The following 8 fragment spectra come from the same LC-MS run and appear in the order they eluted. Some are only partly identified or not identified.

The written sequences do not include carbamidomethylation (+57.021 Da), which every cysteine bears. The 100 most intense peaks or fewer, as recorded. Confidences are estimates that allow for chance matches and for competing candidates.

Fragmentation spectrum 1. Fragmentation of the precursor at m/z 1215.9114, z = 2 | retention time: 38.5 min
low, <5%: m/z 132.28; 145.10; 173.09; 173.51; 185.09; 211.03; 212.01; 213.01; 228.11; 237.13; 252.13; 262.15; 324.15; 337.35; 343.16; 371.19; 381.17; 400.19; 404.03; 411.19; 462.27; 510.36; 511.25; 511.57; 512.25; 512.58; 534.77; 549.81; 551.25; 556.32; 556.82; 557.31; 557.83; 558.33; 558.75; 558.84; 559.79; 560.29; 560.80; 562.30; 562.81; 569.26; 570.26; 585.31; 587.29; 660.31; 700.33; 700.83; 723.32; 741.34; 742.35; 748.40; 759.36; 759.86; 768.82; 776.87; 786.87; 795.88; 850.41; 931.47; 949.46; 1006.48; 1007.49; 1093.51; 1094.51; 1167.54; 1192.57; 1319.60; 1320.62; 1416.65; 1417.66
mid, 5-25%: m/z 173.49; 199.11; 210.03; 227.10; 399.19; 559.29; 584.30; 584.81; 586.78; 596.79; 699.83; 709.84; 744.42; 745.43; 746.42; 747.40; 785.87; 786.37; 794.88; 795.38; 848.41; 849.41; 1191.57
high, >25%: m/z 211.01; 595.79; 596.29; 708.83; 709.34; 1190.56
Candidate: none found
Neutral mass: 2429.808 Da

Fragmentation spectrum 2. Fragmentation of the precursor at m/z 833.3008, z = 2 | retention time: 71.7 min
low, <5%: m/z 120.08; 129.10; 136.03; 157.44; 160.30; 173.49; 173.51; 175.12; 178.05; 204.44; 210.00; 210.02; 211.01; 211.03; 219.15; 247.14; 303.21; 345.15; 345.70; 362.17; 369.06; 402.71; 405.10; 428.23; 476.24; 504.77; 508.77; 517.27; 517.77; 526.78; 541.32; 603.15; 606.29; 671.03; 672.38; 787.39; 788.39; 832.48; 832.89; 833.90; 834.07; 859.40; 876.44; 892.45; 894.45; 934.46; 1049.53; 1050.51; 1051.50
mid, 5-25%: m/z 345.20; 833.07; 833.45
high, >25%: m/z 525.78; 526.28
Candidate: not identified
Neutral mass: 1664.587 Da

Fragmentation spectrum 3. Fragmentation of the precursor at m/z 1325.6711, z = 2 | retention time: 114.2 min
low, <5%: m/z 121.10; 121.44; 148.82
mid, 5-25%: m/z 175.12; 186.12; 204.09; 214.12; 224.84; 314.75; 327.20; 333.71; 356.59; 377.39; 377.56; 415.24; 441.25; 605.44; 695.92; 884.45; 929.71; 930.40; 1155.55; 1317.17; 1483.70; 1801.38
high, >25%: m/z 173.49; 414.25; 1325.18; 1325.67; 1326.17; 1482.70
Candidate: unassigned
Neutral mass: 2649.328 Da

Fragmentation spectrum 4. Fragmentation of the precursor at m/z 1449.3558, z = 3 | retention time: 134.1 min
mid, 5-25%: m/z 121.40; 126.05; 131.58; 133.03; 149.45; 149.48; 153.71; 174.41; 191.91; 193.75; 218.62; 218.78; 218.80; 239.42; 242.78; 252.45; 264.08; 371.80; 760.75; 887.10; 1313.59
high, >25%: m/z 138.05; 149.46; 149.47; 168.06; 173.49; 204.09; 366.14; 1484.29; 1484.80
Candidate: not identified
Neutral mass: 4345.046 Da

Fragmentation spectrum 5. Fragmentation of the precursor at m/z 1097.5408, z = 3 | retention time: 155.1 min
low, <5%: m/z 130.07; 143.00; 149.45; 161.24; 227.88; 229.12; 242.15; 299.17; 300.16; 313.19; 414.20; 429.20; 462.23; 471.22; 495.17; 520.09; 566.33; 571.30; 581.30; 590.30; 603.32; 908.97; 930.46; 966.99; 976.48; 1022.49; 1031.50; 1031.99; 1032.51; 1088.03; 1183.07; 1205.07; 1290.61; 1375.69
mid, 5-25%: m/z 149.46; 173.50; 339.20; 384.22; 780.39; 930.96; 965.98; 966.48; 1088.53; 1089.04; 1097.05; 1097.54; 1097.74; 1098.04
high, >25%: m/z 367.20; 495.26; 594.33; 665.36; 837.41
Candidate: no peptide assigned
Neutral mass: 3289.601 Da

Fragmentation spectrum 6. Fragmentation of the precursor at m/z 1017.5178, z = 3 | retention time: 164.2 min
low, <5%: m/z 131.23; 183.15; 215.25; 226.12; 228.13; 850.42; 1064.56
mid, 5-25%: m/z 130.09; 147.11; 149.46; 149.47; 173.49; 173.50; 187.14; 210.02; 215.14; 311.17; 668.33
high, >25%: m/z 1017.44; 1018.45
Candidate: no confident match
Neutral mass: 3049.532 Da

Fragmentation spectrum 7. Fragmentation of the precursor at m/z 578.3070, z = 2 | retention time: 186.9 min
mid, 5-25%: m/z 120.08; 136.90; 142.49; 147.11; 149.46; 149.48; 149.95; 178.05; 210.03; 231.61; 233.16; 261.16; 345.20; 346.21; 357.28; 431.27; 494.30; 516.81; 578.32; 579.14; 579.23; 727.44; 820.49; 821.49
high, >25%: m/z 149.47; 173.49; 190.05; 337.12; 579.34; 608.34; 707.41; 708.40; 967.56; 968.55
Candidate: no peptide assigned
Neutral mass: 1154.599 Da

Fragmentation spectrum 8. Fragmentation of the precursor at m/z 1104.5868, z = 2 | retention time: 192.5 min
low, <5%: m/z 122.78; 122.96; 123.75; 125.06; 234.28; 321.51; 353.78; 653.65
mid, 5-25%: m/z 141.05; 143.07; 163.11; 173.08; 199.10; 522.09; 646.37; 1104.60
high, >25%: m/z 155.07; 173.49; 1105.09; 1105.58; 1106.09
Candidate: GNVMSTSKPLAFSIERIMAR
Conf.: weak
Neutral mass: 2207.159 Da
Ions assigned: 646.37 y5

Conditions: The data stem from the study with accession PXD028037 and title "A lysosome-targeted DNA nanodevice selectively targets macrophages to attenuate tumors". The specimen is from Mus musculus. The study asks why tumor-associated macrophages cross-present antigens poorly, linking this to hyperactive lysosomal cysteine protease activity, and tests a lysosome-targeted DNA nanodevice (E64-DNA) that inhibits these proteases in mouse tumor models. Proteomics compared whole-cell lysates of M1 and M2 bone marrow-derived macrophages and sorted M1-like and M2-like tumor-associated macrophages. Enzyme: trypsin. For these measurements the instrument was Orbitrap Fusion Lumos and fragmentation was done by HCD.